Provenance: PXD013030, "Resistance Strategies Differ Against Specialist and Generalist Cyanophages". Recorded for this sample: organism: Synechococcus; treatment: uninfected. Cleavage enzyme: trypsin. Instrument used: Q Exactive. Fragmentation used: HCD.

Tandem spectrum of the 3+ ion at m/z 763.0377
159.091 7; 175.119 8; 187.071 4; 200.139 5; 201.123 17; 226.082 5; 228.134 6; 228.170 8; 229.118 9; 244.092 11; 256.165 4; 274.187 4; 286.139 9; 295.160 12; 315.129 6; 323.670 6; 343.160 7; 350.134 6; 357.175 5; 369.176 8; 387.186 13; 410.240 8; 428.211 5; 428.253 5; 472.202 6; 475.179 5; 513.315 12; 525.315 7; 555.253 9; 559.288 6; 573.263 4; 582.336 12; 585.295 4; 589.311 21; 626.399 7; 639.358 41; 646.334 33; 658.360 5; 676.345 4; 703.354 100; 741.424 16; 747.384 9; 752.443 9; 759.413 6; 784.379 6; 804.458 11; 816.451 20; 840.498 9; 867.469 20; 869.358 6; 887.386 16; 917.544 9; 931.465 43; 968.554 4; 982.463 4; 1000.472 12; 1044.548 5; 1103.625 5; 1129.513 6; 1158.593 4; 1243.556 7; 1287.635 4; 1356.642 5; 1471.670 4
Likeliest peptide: ADVTWDQAIENIDIGGPAM[Oxidation]VR
Assignment confidence: firm, 99%
Modified residues: oxidation on M19; Formula: C98H155N27O34S; Share of listed intensity explained: 74%; Bonds covered: 15 of 20; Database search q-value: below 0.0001; Measured neutral mass: 2286.091 Da
Peak labels:
mz,ion
159.091,imm W
175.119,y1
187.071,b2
200.139,int. NI-CO
201.123,int. VT
228.134,int. NI
229.118,int. ID
244.092,int. DQ
274.187,y2
286.139,b3
295.160,y5++
315.129,int. DQA
323.670,y6++
343.160,int. NID
357.175,int. IEN
369.176,b4-H2O
387.186,b4
428.211,int. DQAI
472.202,int. ENID
525.315,y5-CH4SO
555.253,b5-H2O
573.263,b5
582.336,y6-CH4SO
589.311,y5
639.358,y7-CH4SO
646.334,y6
703.354,y7
752.443,y8-CH4SO
867.469,y9-CH4SO
887.386,b8
931.465,y9
982.463,b9-H2O
1000.472,b9
1044.548,y10
1129.513,b10
1158.593,y11
1243.556,b11
1287.635,y12
1356.642,b12
1471.670,b13